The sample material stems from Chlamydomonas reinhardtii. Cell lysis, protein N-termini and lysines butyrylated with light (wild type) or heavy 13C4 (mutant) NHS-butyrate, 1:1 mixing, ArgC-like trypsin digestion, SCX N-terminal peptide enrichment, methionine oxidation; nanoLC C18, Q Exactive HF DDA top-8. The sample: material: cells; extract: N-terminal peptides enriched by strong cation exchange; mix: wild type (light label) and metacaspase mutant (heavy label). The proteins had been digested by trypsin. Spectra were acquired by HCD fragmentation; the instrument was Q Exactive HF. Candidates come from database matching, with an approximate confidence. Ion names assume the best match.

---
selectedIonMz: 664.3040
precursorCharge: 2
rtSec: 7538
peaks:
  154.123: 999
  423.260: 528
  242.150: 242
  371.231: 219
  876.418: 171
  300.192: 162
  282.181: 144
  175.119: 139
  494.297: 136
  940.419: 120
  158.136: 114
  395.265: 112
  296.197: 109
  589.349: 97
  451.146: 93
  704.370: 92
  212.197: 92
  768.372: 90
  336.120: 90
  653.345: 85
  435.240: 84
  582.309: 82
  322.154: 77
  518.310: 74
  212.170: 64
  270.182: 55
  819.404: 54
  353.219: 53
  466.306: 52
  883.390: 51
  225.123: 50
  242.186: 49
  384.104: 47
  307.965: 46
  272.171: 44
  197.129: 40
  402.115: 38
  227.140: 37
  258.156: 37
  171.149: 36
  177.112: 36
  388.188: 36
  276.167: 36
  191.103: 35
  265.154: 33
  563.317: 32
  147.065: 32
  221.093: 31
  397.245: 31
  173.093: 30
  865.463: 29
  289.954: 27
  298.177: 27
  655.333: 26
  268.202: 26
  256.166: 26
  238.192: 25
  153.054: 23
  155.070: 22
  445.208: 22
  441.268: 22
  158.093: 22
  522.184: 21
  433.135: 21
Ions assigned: y1 +R (175.12); y2 +M(ox) (322.15); y3 +I (435.24); y4 +F (582.31); y5 +A (653.35); y6 +D (768.37); y7 +D (883.39); y8 +G (940.42); b2 +(pyro)-QI (225.12); b3 +Y (388.19); b4 +G (445.21); y1-NH3 (158.09); y2-CH4SO (258.16); y4-CH4SO (518.31); y5-CH4SO (589.35); y6-CH4SO (704.37); y7-CH4SO (819.40); y8-CH4SO (876.42); a2 (197.13)
Match: (pyro)-QIYGDDAFIM(ox)R, 99%
Modifications: cyclisation to pyroglutamate on the N-terminus and oxidation on M10 | Mass error: +1.5 ppm | Intensity explained: 25% | Cleavages seen: 9 of 10 | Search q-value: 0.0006 | Taxon: Chlamydomonas reinhardtii | Residues whose order the peaks leave open: Q1-I2